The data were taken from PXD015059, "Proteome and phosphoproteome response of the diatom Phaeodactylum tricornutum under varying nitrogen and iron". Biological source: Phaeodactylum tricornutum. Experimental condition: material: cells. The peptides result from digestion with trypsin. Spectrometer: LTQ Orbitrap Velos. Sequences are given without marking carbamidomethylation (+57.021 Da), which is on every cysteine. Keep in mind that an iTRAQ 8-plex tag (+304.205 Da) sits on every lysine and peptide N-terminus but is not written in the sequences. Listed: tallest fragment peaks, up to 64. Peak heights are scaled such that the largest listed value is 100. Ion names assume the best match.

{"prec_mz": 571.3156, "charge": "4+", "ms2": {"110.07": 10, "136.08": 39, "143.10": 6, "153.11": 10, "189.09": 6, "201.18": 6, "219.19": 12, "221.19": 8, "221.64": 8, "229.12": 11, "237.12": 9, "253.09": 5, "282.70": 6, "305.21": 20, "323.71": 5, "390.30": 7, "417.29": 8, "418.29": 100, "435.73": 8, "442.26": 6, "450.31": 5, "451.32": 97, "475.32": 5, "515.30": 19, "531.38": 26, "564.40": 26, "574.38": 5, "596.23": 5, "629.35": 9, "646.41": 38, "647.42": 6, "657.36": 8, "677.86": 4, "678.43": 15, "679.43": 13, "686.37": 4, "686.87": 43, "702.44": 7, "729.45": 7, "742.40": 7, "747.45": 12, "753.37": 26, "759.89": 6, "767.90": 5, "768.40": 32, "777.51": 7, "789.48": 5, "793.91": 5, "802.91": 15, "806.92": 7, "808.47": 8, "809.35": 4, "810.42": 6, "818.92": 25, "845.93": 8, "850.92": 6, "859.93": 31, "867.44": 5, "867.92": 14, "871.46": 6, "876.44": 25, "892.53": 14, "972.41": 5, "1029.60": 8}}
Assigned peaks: 110.07 -> immonium H, 136.08 -> immonium Y, 229.12 -> ID internal, 253.09 -> HD internal, 282.70 -> y2 2+, 305.21 -> tag ion, 390.30 -> a1, 418.29 -> b1, 451.32 -> y1, 515.30 -> y6 2+, 531.38 -> b2, 564.40 -> y2, 629.35 -> y8 2+, 646.41 -> b3, 677.86 -> y9-H2O 2+, 678.43 -> y3, 686.87 -> y9 2+, 729.45 -> b4-H2O, 747.45 -> b4, 753.37 -> b10 2+, 759.89 -> y10-NH3 2+, 768.40 -> y10 2+, 777.51 -> y4, 793.91 -> b11-H2O 2+, 802.91 -> b11 2+, 810.42 -> y11-NH3 2+, 818.92 -> y11 2+, 850.92 -> b12-H2O 2+, 859.93 -> b12 2+, 867.44 -> y12-H2O 2+, 867.92 -> y12-NH3 2+, 876.44 -> y12 2+, 892.53 -> y5, 1029.60 -> y6
Likeliest peptide: LIDTYDDIHDVNIK
Certainty: 0.99
Chemical formula: C88[13C]14H164N24[15N]2O32 | Monoisotopic mass: 2281.2415 Da | Stretches of unproven order: D7-I8